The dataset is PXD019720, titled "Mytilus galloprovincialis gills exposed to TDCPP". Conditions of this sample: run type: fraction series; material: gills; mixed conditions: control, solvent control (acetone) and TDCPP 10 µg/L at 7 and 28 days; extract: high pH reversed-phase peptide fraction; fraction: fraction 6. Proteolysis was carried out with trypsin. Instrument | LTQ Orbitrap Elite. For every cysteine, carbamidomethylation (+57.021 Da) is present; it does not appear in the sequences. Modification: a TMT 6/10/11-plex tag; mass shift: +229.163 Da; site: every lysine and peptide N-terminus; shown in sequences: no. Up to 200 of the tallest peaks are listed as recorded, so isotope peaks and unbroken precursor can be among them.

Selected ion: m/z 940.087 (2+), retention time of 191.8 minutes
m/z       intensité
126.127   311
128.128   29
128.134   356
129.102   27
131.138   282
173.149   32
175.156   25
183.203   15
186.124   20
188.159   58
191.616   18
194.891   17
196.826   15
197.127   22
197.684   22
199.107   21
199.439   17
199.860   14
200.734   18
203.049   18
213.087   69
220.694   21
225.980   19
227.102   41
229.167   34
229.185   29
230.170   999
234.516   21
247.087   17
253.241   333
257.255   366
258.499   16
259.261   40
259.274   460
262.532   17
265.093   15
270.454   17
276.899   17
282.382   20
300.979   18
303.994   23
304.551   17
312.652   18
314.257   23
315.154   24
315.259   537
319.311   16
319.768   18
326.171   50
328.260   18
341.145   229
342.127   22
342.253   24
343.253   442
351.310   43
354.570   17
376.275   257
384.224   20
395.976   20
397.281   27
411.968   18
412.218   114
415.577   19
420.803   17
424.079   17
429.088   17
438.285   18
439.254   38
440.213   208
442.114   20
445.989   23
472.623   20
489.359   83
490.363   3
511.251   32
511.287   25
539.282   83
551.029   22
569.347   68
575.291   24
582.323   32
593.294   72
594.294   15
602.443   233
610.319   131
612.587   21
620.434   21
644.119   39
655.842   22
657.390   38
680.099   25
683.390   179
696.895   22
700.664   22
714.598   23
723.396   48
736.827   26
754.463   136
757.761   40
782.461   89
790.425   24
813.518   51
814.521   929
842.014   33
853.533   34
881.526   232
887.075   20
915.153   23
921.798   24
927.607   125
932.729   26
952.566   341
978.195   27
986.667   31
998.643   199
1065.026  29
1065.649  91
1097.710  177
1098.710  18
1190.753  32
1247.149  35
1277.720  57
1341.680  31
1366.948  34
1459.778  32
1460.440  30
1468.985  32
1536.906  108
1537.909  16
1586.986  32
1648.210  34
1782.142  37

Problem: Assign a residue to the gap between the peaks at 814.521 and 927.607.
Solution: Taking the difference yields 113.086, in agreement with leucine or isoleucine (L/I), residue mass 113.084.

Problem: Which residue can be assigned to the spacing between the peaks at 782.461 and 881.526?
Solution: Spacing 99.065 -> valine (V), residue mass 99.068.

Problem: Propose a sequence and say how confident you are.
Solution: IPENVVAIPDLIK 0.99

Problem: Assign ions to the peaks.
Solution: 376.28: y1 | 489.36: y2 | 602.44: y3 | 814.52: y5 | 927.61: y6 | 998.64: y7 | 1097.71: y8 | 1536.91: y12 | 343.25: b1 | 569.35: b3 | 683.39: b4 | 782.46: b5 | 881.53: b6 | 952.57: b7 | 1065.65: b8 | 1277.72: b10 | 315.26: a1 | 754.46: a5 | 853.53: a6 | 199.11: internal-PE-CO | 213.09: internal-PD | 227.10: internal-PE | 326.17: internal-IPD | 341.15: internal-PEN | 384.22: internal-NVVA | 439.25: internal-IPDL | 440.21: internal-PENV | 539.28: internal-PENVV | 610.32: internal-PENVVA | 230.17: tag ion | 126.13: tag reporter | 128.13: tag reporter | 128.13: tag reporter | 131.14: tag reporter | 490.36: y2 iso1 | 1098.71: y8 iso1 | 1537.91: y12 iso1

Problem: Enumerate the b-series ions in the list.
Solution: b1, b3, b4, b5, b6, b7, b8 and b10.

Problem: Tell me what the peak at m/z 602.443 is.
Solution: The ion at m/z 602.443 is y3, corresponding to the last 3 residues (LIK), charge 1+.

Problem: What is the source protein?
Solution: Glycerol-3-phosphate dehydrogenase [NAD(+)] (MGAL_10B089656, A0A8B6H6J5), residues 70 to 82.